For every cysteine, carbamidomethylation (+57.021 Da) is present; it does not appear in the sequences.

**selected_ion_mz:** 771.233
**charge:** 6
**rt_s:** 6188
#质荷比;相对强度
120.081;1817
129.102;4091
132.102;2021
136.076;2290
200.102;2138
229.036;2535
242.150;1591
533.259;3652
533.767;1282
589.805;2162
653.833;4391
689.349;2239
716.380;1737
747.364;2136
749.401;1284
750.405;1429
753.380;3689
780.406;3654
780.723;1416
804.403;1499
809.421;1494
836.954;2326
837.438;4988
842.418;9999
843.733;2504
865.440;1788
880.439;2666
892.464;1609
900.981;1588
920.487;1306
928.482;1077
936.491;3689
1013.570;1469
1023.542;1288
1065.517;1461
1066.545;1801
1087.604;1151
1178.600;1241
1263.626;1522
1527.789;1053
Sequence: KVQSLQDEVAFLRSNHEEEVADLLAQIQASHITVERKDYL, probability 90%
Intensity explained: 39%
Backbone bonds with an ion: 10 of 39
Taxon: Homo sapiens
Stretches of unproven order: K1-E8, V9-E19, V20-D22, A29-I32, T33-Y39
Matched peaks: 120.081 -> imm(F), 132.102 -> y(1), 136.076 -> imm(Y), 716.380 -> y(12)++, 747.364 -> b(19)+++, 749.401 -> b(13)-NH3++, 780.406 -> y(13)++, 836.954 -> y(14)++, 842.418 -> b(22)+++, 892.464 -> y(15)-NH3++, 900.981 -> y(15)++, 928.482 -> b(8), 936.491 -> y(16)++, 1023.542 -> y(8)

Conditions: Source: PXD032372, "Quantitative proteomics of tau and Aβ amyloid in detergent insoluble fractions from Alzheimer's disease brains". In terms of species, the sample is from Homo sapiens. Sample details: material: frontal cortex; clinical group: Alzheimer's disease. The proteins were cleaved with Lys-N. Spectra were acquired by HCD fragmentation; the instrument was Orbitrap Eclipse.